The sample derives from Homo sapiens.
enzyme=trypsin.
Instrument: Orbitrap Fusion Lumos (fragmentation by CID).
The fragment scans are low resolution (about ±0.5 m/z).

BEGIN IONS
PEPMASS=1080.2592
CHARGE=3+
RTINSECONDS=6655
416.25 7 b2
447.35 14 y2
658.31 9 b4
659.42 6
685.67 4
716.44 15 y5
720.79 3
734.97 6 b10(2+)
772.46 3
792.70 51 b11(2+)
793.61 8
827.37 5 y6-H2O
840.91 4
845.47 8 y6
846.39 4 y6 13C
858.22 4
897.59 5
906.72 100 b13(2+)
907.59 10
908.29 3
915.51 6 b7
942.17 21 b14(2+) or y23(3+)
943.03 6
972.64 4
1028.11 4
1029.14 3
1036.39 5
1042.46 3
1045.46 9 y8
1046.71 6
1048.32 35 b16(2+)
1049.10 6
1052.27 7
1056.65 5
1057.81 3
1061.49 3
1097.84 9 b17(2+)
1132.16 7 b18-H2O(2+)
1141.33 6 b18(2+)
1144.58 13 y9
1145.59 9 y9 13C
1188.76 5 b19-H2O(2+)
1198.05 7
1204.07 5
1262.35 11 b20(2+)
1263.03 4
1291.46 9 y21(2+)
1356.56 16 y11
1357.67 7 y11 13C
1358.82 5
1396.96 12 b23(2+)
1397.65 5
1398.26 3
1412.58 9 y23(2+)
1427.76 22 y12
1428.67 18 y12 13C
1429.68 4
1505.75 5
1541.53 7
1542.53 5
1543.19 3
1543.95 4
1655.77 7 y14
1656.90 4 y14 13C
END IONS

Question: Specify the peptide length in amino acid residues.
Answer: The peptide has 25 residues.

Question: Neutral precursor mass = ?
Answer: 3237.756 Da, obtained as 3 × (m/z − 1.00728).

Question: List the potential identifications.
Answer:
- [TMT6plex]-ADIEISGPK[TMT6plex]VDIDAPDVSIEGPDAK[TMT6plex] (0.99)